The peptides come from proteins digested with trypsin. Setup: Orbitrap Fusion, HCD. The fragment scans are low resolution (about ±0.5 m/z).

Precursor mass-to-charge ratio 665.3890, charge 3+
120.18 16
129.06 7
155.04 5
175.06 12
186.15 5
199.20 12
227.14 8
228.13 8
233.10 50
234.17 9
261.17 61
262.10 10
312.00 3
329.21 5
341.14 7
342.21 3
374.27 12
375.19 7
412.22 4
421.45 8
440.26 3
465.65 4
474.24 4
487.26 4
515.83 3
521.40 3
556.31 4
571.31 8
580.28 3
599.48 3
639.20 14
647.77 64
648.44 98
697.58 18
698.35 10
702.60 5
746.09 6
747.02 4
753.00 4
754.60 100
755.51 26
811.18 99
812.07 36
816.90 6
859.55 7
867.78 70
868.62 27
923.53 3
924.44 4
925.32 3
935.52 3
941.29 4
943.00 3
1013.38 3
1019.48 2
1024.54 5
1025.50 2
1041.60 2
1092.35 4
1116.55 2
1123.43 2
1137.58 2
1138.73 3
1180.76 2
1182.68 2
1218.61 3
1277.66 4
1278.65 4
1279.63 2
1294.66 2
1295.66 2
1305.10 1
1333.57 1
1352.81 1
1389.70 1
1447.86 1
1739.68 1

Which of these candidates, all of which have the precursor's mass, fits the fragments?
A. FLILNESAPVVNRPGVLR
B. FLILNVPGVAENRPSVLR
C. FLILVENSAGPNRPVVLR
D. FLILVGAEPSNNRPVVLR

The answer is B. How many b and y ions match? 9 for A, 18 for B, 9 for C and 8 for D.

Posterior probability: 99%
Peak assignments:
immonium F: 120.18
y1: 175.06
a2: 233.10
b2: 261.17
b3: 374.27
y7++: 421.45
y4: 474.24
b4: 487.26
y9++: 521.40
y5: 571.31
y11++: 599.48
y12-H2O++ or y12-NH3++: 639.20
y12++: 647.77
y13++: 697.58
y14++: 754.60
y15++: 811.18
y16++: 867.78
b9-H2O: 935.52
y9: 1041.60
y12-NH3: 1277.66
y12: 1294.66
y12 isotope: 1295.66